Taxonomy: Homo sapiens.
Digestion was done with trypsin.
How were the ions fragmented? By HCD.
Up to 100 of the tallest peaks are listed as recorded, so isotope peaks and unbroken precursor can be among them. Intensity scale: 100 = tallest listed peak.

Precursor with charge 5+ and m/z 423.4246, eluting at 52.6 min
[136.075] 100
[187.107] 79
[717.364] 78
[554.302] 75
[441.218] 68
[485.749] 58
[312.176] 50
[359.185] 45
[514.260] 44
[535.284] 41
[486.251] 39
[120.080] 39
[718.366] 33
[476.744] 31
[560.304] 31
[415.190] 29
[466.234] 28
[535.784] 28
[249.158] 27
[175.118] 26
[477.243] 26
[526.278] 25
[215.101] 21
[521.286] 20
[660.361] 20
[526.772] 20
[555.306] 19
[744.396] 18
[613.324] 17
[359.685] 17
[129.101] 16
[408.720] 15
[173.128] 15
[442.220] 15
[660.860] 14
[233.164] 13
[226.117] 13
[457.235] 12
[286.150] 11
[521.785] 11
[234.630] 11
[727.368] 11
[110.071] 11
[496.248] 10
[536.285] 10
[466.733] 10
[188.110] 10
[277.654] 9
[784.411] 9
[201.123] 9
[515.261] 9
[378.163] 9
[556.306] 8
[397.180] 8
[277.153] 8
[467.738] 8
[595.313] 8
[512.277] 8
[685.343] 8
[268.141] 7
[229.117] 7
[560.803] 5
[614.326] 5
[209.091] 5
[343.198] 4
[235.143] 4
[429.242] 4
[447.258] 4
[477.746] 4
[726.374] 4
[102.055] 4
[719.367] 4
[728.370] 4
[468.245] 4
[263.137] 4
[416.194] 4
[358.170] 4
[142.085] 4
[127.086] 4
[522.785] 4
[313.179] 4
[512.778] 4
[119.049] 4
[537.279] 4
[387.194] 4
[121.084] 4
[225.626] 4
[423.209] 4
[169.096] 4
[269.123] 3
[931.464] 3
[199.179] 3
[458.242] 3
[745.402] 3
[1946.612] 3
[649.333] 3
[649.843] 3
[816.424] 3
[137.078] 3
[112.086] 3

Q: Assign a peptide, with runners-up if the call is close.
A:
- EREVVNKDVLDVYIEHR 99%

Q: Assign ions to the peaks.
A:
175.118 → y_1
312.176 → y_2
441.218 → y_3
554.302 → y_4
277.654 → y_4++
717.364 → y_5
359.185 → y_5++
816.424 → y_6
408.720 → y_6++
931.464 → y_7
466.234 → y_7++
286.150 → b_2
415.190 → b_3
514.260 → b_4
613.324 → b_5
727.368 → b_6
485.749 → b_8++
535.284 → b_9++
649.333 → b_11++
423.209 → y_3-H2O
537.279 → y_4-NH3
268.141 → b_2-H2O
269.123 → b_2-NH3
397.180 → b_3-H2O
496.248 → b_4-H2O
595.313 → b_5-H2O
476.744 → b_8-H2O++
526.278 → b_9-H2O++
526.772 → b_9-NH3++
102.055 → a_1
387.194 → a_3
187.107 → int. DV-CO
201.123 → int. EV-CO
215.101 → int. DV
229.117 → int. EV
235.143 → int. VY-CO
249.158 → int. YI-CO
263.137 → int. VY
277.153 → int. YI
343.198 → int. KDV
358.170 → int. NKD
378.163 → int. DVY
457.235 → int. VNKD
110.071 → H immonium
112.086 → R-NH3 immonium
136.075 → Y immonium
137.078 → Y immonium 13C
188.110 → int. DV-CO 13C
313.179 → y_2 13C
359.685 → y_5++ 13C
416.194 → b_3 13C
442.220 → y_3 13C
458.242 → int. VNKD 13C
466.733 → y_7++ 13C
477.243 → b_8-H2O++ 13C
477.746 → b_8-H2O++ 13C2
486.251 → b_8++ 13C
515.261 → b_4 13C
535.784 → b_9++ 13C
536.285 → b_9++ 13C2
555.306 → y_4 13C
556.306 → y_4 13C2
614.326 → b_5 13C
718.366 → y_5 13C
719.367 → y_5 13C2
728.370 → b_6 13C

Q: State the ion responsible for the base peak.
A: The annotation at m/z 136.075 is Y immonium, which stands for the immonium ion of tyrosine.

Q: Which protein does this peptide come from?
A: DNA replication licensing factor MCM7 (MCM7, P33993), residues 90 to 106.

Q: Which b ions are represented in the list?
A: b2, b3, b4, b5, b6, b8, b9 and b11.

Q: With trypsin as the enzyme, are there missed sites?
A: Yes; the enzyme missed 2, after R2 and K7.